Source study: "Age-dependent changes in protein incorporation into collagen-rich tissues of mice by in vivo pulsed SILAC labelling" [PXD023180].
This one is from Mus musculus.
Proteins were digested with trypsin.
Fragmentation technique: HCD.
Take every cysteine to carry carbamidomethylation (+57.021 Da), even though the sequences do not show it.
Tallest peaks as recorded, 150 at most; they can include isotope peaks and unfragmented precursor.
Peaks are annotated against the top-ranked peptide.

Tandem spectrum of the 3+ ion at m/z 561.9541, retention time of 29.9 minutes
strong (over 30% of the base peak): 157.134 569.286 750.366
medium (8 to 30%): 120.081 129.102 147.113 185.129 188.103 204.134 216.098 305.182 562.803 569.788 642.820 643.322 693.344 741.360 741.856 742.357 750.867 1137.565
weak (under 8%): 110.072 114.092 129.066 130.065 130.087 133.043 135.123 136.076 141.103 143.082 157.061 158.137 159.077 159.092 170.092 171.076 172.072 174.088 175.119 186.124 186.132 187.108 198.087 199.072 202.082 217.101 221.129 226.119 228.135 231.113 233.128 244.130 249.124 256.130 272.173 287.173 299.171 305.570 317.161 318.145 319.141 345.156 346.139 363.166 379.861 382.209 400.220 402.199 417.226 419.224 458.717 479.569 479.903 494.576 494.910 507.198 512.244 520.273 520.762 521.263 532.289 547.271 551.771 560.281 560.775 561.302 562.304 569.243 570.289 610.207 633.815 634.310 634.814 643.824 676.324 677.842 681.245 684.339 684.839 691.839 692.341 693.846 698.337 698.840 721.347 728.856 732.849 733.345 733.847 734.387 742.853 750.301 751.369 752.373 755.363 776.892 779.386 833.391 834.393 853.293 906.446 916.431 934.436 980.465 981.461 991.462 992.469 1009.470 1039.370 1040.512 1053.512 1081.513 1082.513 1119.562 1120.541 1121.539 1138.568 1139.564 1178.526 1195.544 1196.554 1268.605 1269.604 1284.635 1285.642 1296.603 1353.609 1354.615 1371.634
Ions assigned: 147.113 = y_1 +K, 204.134 = y_2 +G, 305.182 = y_3 +T, 419.224 = y_4 +N, 520.273 = y_5 +T, 721.347 = y_8 +GGS, 1040.512 = y_10 +YR, 520.762 = y_10^2, 1137.565 = y_11 +P, 569.286 = y_11^2, 1284.635 = y_12 +F, 642.820 = y_12^2, 693.344 = y_13^2 +T, 750.366 = y_14^2 +N, 185.129 = b_2 +AI, 299.171 = b_3 +N, 400.220 = b_4 +T, 129.102 = y_1-H2O, 130.087 = y_1-NH3, 186.124 = y_2-H2O, 187.108 = y_2-NH3, 287.173 = y_3-H2O, 402.199 = y_4-NH3, 512.244 = y_10-NH3^2, 1119.562 = y_11-H2O, 1120.541 = y_11-NH3, 560.281 = y_11-H2O^2, 633.815 = y_12-H2O^2, 634.310 = y_12-NH3^2, 684.339 = y_13-H2O^2, 741.360 = y_14-H2O^2, 741.856 = y_14-NH3^2, 382.209 = b_4-H2O, 157.134 = a_2, 159.077 = TG internal, 188.103 = NT-CO internal, 198.087 = NT-H2O internal, 202.082 = GGS internal, 216.098 = NT internal, 221.129 = TF-CO internal, 228.135 = IN internal, 231.113 = TF-H2O internal, 249.124 = TF internal, 345.156 = NTF-H2O internal, 363.166 = NTF internal, 417.226 = PYR internal, 120.081 = immonium F, 136.076 = immonium Y, 158.137 = a_2 13C, 186.132 = b_2 13C, 217.101 = NT internal 13C, 521.263 = y_10^2 13C, 569.788 = y_11^2 13C, 570.289 = y_11^2 13C2, 634.814 = y_12-NH3^2 13C, 643.322 = y_12^2 13C, 643.824 = y_12^2 13C2, 684.839 = y_13-H2O^2 13C, 693.846 = y_13^2 13C, 742.357 = y_14-NH3^2 13C, 742.853 = y_14-NH3^2 13C2, 750.867 = y_14^2 13C, 751.369 = y_14^2 13C2, 1121.539 = y_11-NH3 13C, 1138.568 = y_11 13C, 1139.564 = y_11 13C2, 1285.642 = y_12 13C
Ranking:
1. AINTFPYRGGSTNTGK (0.99)
Modified residues: none; Bond coverage: 11 of 15; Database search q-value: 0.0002; Precursor neutral mass: 1682.840 Da; Order taken from the database: A1-I2, Y7-R8, G9-S11